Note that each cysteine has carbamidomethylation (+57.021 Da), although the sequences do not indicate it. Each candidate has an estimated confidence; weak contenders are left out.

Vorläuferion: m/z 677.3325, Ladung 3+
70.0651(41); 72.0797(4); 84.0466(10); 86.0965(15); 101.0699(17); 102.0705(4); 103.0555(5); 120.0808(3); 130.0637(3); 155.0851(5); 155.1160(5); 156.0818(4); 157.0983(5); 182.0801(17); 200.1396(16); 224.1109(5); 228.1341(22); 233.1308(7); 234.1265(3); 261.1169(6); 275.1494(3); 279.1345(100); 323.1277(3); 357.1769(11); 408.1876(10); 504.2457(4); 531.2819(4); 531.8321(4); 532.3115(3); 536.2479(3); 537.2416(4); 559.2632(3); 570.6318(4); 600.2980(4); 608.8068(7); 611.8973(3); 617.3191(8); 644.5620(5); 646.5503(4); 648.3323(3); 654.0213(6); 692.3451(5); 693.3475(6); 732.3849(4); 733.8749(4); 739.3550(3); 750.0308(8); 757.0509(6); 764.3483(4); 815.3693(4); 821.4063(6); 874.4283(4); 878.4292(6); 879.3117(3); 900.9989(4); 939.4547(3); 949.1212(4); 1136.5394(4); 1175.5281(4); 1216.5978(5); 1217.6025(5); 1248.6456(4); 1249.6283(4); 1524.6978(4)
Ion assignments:
- y1, 182.08
- y2, 279.13
- b2, 228.13
- b3, 357.18
- b4, 504.25
- b5, 617.32
- b7, 874.43
- b9, 1216.60
- b9++, 608.81
- y4-H2O, 536.25
- y4-NH3, 537.24
- b5-NH3, 600.30
- b10-H2O++, 648.33
- a2, 200.14
- internal PYF, 408.19
- Imm-P, 70.07
- Imm-L/I, 86.10
- Imm-Q, 101.07
- Imm-F, 120.08
- b9 M+1, 1217.60
Peptide matches:
1) NLEFLEQWRPYFQPY (very high)
PTMs: none | Elemental formula: C99H132N22O25 | Mass error: +1.1 ppm | Backbone bonds with an ion: 8 of 14 | Protein: UDP-arabinopyranose mutase (L484_007366, W9QXM6) | Residues: 25-39 | Measured neutral mass: 2028.976 Da | Peptide ends: one end was not made by the enzyme | Order taken from the database: N1-L2, E6-Q7, W8-R9, P10-Q13

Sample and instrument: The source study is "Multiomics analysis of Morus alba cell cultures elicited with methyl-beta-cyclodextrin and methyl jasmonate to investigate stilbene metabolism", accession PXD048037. The sample under study is from Morus alba. Sample conditions: material: suspension culture cells; extract: total protein, phenol extraction, tryptic digest; time: 48 h. Peptides were produced with trypsin as the protease. Instrument = 6550 iFunnel Q-TOF LC/MS; fragmentation = CID.